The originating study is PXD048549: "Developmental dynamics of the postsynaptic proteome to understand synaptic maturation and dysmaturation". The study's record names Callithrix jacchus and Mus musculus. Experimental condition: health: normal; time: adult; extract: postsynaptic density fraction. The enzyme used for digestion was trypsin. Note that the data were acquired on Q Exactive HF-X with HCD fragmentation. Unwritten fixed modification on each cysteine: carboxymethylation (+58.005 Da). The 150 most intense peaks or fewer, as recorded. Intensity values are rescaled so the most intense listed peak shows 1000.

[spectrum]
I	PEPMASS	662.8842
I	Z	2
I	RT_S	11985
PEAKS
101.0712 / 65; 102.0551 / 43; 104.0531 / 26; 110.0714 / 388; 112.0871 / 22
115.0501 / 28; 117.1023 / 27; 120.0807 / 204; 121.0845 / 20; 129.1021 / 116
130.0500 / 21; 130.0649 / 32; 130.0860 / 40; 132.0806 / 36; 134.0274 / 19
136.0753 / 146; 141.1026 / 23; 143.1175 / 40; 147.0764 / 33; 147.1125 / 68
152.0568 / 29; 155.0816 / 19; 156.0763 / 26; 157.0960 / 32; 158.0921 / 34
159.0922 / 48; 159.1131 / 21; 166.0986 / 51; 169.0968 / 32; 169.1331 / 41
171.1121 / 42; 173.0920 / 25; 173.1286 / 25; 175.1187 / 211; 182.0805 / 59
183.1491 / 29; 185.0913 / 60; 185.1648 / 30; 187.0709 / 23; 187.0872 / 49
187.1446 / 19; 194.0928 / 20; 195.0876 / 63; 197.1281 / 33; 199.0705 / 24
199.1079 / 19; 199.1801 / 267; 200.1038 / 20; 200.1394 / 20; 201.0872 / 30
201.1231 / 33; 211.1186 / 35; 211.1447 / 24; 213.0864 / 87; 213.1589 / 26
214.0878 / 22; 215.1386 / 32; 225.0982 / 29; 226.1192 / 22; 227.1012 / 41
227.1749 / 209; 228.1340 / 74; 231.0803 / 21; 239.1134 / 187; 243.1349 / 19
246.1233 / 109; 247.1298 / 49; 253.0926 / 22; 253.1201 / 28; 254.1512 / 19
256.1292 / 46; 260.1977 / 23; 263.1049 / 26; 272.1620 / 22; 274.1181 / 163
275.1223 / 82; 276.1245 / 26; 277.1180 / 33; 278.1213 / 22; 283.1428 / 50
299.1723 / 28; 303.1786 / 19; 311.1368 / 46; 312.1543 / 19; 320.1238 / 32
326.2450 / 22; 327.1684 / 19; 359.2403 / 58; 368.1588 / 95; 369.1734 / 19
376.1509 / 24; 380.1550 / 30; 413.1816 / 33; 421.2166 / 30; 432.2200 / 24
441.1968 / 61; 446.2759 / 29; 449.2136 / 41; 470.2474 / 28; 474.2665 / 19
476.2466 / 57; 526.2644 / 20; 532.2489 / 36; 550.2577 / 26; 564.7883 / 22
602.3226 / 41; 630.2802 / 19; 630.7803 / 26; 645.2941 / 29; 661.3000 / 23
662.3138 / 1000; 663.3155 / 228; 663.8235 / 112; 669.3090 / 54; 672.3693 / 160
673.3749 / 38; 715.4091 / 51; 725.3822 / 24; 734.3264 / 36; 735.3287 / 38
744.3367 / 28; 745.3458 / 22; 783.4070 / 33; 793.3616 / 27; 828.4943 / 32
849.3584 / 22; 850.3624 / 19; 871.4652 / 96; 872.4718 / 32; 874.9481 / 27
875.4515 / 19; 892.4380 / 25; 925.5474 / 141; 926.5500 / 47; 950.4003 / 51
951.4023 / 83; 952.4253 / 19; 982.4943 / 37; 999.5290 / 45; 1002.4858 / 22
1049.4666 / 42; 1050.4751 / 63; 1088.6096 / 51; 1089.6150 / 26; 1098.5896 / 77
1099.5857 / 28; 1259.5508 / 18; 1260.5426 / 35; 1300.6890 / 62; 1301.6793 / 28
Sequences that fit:
  IIVQAQPEWLK [99%]
Modifications: none
Monoisotopic mass: 1323.7551 Da
Error: -0.9 ppm
Share of listed intensity explained: 18%
Measured neutral mass: 1323.754 Da
Residues the ladder does not order: A5-Q6, P7-E8
Annotation: y1 (147.11), y2 (260.20), y3 (446.28), y5 (672.37), y7 (871.47), y8 (999.53), y9 (1098.59), b2 (227.17), b3 (326.25), y1-H2O (129.10), y1-NH3 (130.09), y6-NH3 (783.41), y8-NH3 (982.49), a2 (199.18), Imm-Q (101.07), Imm-E (102.06), Imm-W (159.09), y5 13C (673.37), y7 13C (872.47), y9 13C (1099.59)